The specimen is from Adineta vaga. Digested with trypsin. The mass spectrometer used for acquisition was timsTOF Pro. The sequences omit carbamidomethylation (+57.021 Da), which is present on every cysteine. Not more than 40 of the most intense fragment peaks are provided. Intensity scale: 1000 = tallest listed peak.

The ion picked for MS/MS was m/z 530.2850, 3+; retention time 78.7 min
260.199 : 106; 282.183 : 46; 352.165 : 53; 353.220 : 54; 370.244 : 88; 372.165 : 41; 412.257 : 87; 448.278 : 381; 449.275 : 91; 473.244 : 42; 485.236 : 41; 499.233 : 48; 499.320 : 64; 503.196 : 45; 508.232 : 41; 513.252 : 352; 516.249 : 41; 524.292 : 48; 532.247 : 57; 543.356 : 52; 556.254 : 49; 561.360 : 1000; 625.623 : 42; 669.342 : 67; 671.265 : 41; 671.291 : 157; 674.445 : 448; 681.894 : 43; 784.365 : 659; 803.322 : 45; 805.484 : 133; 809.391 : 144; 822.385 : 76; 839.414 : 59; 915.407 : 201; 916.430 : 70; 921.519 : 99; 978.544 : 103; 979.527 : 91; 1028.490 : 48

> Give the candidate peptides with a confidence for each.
{"LPAACVGDMIISTIK": 0.98}

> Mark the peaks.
[(260.199, "y2"), (282.183, "b3"), (353.220, "b4"), (448.278, "y4"), (473.244, "int(DMII)"), (499.233, "int(PAACV)"), (513.252, "b5"), (524.292, "precursor-H2O^3+"), (543.356, "y5-H2O"), (556.254, "int(PAACVG)"), (561.360, "y5"), (669.342, "b7"), (674.445, "y6"), (784.365, "b8"), (805.484, "y7"), (915.407, "b9"), (1028.490, "b10")]

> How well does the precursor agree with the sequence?
theoretical_mz=530.2861; error=-2.1 ppm.

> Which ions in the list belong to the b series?
b3, b4, b5, b7, b8, b9 and b10.